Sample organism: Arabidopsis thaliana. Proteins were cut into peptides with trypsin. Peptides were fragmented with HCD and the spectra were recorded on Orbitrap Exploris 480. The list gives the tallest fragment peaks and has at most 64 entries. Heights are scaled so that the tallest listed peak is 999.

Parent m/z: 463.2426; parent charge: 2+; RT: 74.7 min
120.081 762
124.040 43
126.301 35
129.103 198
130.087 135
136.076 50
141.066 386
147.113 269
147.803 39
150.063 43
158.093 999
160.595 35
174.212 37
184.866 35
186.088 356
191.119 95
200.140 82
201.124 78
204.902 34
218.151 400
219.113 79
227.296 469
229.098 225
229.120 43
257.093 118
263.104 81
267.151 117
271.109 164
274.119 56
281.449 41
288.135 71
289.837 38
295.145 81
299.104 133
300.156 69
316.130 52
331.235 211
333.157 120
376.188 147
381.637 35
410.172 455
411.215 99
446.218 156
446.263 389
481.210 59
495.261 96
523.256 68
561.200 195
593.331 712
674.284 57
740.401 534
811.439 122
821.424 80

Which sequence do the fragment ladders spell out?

The 2+ precursor at m/z 463.2426 corresponds to a neutral mass of 924.471 Da.

y ladder from the C-terminus, baseline water + proton = 19.018:
y1 147.113: +128.095 = K
y2 218.151: +71.038 = A
y3 331.235: +113.084 = L/I
y4 446.263: +115.028 = D
y5 593.331: +147.068 = F
y6 740.401: +147.070 = F
y7 811.439: +71.038 = A
Going from the last y ion to the whole peptide (MH+): 114.04 = N

The b series is read from the N-terminus and starts from a proton (1.007):
b2 186.088: +185.081 = possibly A + N, or G + Q
b3 333.157: +147.069 = F

Matched peptide: NAFFDIAK. Calculated mass: 924.471 Da. Telling L from I takes more than these masses.

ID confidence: 0.99
Ions assigned: 147.113 y1 | 218.151 y2 | 331.235 y3 | 446.263 y4 | 593.331 y5 | 740.401 y6 | 811.439 y7 | 186.088 b2 | 333.157 b3 | 129.103 y1-H2O | 130.087 y1-NH3 | 200.140 y2-H2O | 201.124 y2-NH3 | 316.130 b3-NH3 | 158.093 a2 | 191.119 AF-CO internal | 219.113 AF internal | 229.120 DI internal | 263.104 FD internal | 267.151 FF-CO internal | 295.145 FF internal | 300.156 DIA internal | 376.188 FDI internal | 410.172 FFD internal | 481.210 AFFD internal | 523.256 FFDI internal | 120.081 immonium F